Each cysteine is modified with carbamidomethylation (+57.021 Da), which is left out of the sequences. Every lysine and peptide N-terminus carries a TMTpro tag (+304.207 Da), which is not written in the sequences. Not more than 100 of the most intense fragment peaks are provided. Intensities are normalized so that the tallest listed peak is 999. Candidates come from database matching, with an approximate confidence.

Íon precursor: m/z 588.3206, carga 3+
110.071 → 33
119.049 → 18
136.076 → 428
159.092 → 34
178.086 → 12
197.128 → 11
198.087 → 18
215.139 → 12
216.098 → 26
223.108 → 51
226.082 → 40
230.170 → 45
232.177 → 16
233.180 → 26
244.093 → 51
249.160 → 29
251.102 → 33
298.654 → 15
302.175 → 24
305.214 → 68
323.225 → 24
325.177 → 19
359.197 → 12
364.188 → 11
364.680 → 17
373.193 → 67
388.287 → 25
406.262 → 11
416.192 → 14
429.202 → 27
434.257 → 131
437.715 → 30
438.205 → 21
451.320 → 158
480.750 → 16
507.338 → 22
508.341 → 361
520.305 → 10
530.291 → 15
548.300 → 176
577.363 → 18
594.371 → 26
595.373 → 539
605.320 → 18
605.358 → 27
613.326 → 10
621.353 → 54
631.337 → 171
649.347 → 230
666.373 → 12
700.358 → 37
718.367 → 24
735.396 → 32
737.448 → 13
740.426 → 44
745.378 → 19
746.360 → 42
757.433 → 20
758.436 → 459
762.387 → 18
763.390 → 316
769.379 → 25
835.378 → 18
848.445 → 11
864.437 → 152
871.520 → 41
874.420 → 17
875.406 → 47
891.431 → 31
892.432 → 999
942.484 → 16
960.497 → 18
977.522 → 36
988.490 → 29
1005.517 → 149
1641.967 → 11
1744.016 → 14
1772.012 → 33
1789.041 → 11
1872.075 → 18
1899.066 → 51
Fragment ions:
451.320	y1 +K
508.341	y2 +G
595.373	y3 +S
758.436	y4 +Y
871.520	y5 +I
434.257	b1 +E
548.300	b2 +N
649.347	b3 +T
763.390	b4 +N
892.432	b5 +E
1005.517	b6 +I
577.363	y3-H2O
740.426	y4-H2O
530.291	b2-H2O
631.337	b3-H2O
745.378	b4-H2O
746.360	b4-NH3
874.420	b5-H2O
875.406	b5-NH3
988.490	b6-NH3
406.262	a1
520.305	a2
621.353	a3
735.396	a4
864.437	a5
977.522	a6
198.087	NT-H2O internal
216.098	NT internal
223.108	YS-CO internal
226.082	NE-H2O internal
244.093	NE internal
251.102	YS internal
364.188	IYS internal
136.076	immonium Y
305.214	whole tag
Best candidate: ENTNEIYSGK
Conf.: 99%
Molecular formula: C64[13C]14H125N15[15N]4O26
Cleavages seen: 9 of 9
Protein: Integrin beta-1 (Itgb1, P49134)
Position in protein: 543-552
Organism: Rattus norvegicus
Measured neutral mass: 1761.940 Da
Residues whose order the peaks leave open: none

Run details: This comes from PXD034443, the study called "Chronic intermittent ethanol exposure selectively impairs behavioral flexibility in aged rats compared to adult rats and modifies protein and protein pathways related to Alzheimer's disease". This sample is of Rattus norvegicus origin. Conditions of this sample: material: hippocampus; time: aged (70 weeks old at start); tmt mix: ethanol gavage and water gavage rats; fraction: 19. Proteolysis was carried out with trypsin. Mass spectrometer: Q Exactive HF.